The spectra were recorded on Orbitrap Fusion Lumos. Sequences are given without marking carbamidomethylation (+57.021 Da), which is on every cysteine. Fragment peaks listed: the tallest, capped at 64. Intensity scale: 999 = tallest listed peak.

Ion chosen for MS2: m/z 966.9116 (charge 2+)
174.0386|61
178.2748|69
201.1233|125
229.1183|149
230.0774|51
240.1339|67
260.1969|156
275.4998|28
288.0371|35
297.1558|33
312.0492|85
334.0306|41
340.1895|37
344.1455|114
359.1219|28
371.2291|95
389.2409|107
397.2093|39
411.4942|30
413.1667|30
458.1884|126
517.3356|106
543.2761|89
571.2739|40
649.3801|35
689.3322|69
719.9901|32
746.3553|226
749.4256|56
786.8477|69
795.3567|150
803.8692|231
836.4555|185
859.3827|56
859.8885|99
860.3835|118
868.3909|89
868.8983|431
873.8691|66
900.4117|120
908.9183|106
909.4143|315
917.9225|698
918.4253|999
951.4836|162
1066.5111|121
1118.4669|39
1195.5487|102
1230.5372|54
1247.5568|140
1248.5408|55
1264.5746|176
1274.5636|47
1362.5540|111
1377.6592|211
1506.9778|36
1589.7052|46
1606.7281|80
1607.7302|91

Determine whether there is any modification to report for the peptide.
Yes, list phosphorylation on S6.

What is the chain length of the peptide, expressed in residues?
Number of residues: 16.

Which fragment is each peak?
260.20 y2 +LK
389.24 y3 +E
517.34 y4 +K
749.43 y6 +TM
836.46 y7 +S
951.48 y8 +D
1066.51 y9 +D
1195.55 y10 +E
1362.55 y11 +S[Phospho]
229.12 b2 +VE
344.15 b3 +D
458.19 b4 +N
571.27 b5 +L
371.23 y3-18
1264.57 y11-98
1377.66 y12-98
689.33 y12-98^2
746.36 y13-98^2
1606.73 y14-98
803.87 y14-98^2
868.39 y15-98^2
201.12 a2
543.28 a5
917.92 precursor-98^2
230.08 int DN
359.12 int EDN
918.43 precursor-98^2+i
1607.73 y14-98+i

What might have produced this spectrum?
VEDNLS[Phospho]EDDSTMKELK 99%

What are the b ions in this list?
b2, b3, b4 and b5.

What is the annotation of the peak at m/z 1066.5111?
m/z 1066.5111 is due to y9, that is, the last 9 residues (DDSTMKELK), charge 1+.

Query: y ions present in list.
y2, y3, y4, y6, y7, y8, y9, y10 and y11.